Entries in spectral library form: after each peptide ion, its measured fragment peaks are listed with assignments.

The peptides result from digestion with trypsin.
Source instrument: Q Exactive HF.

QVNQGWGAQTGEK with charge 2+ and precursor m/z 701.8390
120.081	4	?
129.066	4	?
129.102	36	y1-H2O
130.086	8	y1-NH3
132.077	5	?
136.062	4	?
136.075	5	?
138.055	12	?
138.091	5	?
147.112	12	y1
152.056	4	?
155.081	4	?
155.118	6	?
159.092	4	imm(W)
167.082	6	?
173.128	5	?
175.119	16	?
176.082	10	?
182.129	15	?
183.113	33	?
184.108	6	?
187.072	4	?
200.139	28	a2
210.123	9	b2-H2O
211.108	8	b2-NH3
212.103	13	?
218.563	4	?
221.103	55	?
226.082	8	?
228.134	6	b2
229.130	5	?
240.134	7	?
243.109	8	?
249.098	61	?
258.145	4	y2-H2O
263.114	6	?
300.128	4	internal-NQG
302.810	4	?
312.165	5	?
324.165	4	b3-H2O
325.150	12	b3-NH3
329.193	100	?
333.177	11	y3
342.176	6	b3
398.215	4	?
412.163	6	?
415.176	4	?
426.207	5	?
434.223	18	y4
444.219	22	?
460.192	6	?
510.231	7	b5-NH3
545.260	6	y5-NH3
562.285	5	y5
633.317	8	y6
668.309	4	?
690.341	30	y7
725.335	18	?
876.415	8	y8
925.385	5	?
933.440	16	y9
1044.469	6	y10-NH3
1154.499	4	?
1175.538	6	y11
Confidence: confident